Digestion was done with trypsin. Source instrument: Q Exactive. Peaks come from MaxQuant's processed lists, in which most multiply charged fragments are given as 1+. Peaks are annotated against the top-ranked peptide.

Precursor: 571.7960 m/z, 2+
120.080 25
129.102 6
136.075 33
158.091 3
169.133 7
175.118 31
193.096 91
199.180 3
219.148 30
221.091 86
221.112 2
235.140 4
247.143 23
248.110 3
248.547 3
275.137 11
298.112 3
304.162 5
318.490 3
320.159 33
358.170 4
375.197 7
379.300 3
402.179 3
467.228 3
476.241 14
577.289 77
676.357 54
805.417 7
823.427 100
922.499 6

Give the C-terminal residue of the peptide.
Arginine (R)

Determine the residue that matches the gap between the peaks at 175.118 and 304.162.
Gap 129.044: glutamate (E), residue mass 129.043.

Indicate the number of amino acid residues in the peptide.
A total of 10 residues.

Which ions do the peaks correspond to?
175.118  y1+ +R
304.162  y2+ +E
375.197  y3+ +A
476.241  y4+ +T
577.289  y5+ +T
676.357  y6+ +V
823.427  y7+ +F
922.499  y8+ +V
221.091  b2+ +GY
320.159  b3+ +V
467.228  b4+ +F
158.091  y1-NH3+
358.170  y3-NH3+
805.417  y7-H2O+
193.096  a2+
219.148  int VF-CO
247.143  int VF
120.080  imm F
136.075  imm Y

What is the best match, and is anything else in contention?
{"GYVFVTTAER": "99%"}

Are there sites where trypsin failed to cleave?
No, none.

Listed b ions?
b2, b3 and b4.